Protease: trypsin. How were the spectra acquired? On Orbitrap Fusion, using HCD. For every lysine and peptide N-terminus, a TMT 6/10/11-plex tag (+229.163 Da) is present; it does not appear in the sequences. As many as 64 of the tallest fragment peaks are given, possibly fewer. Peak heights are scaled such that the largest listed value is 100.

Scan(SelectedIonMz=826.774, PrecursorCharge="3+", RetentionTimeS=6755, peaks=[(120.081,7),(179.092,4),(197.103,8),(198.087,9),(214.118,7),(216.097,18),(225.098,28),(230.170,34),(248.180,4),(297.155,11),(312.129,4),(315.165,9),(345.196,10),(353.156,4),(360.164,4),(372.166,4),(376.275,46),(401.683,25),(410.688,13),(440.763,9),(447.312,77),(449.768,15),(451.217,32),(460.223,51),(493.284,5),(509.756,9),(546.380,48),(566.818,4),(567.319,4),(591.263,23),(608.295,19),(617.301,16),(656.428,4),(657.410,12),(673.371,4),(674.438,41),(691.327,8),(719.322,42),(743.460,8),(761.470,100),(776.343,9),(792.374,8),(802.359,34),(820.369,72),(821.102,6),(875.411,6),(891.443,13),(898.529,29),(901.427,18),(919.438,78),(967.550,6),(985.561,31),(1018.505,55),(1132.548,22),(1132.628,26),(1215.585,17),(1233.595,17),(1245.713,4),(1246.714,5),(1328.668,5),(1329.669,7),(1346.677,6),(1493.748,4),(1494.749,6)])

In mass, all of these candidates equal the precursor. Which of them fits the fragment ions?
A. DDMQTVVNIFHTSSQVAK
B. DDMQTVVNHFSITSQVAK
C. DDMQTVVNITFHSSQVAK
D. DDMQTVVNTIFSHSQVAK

D

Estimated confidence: 99%
Peaks accounted for: 120.081 is immonium F, 197.103 is int SH-CO, 198.087 is int NT-H2O, 214.118 is int VN, 216.097 is int NT, 225.098 is int SH, 230.170 is intact tag, 297.155 is int VNT-H2O, 312.129 is int SHS, 315.165 is int VNT, 345.196 is b1, 353.156 is int HSQ, 372.166 is int FSH, 376.275 is y1, 440.763 is y6-H2O++, 447.312 is y2, 449.768 is y6++, 460.223 is b2, 493.284 is y7++, 546.380 is y3, 566.818 is y8++, 567.319 is y8++ isotope, 591.263 is b3, 656.428 is y4-H2O, 657.410 is y4-NH3, 674.438 is y4, 691.327 is a4, 719.322 is b4, 743.460 is y5-H2O, 761.470 is y5, 792.374 is a5, 802.359 is b5-H2O, 820.369 is b5, 821.102 is p-NH3+++, 891.443 is a6, 898.529 is y6, 901.427 is b6-H2O, 919.438 is b6, 967.550 is y7-H2O, 985.561 is y7, 1018.505 is b7, 1132.548 is b8, 1132.628 is y8, 1215.585 is b9-H2O, 1233.595 is b9, 1245.713 is y9, 1246.714 is y9 isotope, 1328.668 is b10-H2O, 1329.669 is b10-H2O isotope, 1346.677 is b10, 1493.748 is b11, 1494.749 is b11 isotope